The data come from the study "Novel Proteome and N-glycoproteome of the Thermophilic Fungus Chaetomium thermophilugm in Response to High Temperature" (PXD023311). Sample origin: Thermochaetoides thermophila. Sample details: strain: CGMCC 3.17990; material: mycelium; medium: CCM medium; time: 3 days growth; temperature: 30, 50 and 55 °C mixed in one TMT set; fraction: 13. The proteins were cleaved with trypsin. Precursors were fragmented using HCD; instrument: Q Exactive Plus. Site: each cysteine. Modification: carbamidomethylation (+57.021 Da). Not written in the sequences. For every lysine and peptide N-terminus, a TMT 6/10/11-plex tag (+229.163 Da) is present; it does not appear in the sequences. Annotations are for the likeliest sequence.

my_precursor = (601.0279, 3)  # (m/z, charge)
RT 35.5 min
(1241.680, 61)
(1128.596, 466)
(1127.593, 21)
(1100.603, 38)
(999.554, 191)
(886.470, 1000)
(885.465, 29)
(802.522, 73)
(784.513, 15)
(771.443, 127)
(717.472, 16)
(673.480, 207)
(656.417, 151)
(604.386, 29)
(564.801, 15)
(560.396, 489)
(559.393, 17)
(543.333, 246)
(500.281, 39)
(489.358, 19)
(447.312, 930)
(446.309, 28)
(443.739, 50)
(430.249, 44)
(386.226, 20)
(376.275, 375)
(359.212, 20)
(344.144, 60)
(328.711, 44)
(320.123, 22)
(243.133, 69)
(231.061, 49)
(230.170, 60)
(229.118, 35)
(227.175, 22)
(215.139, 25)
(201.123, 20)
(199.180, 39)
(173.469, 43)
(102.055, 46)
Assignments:
376.28,y1
447.31,y2
560.40,y3
673.48,y4
802.52,y5
359.21,b1
430.25,b2
543.33,b3
656.42,b4
771.44,b5
886.47,b6
999.55,b7
1128.60,b8
1241.68,b9
784.51,y5-18
1100.60,a8
199.18,int LL-28
201.12,int LD-28
215.14,int LE-28
227.18,int LL
229.12,int LD
231.06,int DD
243.13,int LE
344.14,int LDD
102.06,immonium E
230.17,tag ion
Possible peptides:
- EALLDDLELLAK, probability 99%
Mods: only the fixed ones; Mass error: -1.7 ppm; Bond coverage: 11 of 11; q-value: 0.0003; Protein match: leucine--tRNA ligase (CTHT_0067600, G0SGU5); Neutral mass: 1800.062 Da; Order not shown by the fragments: none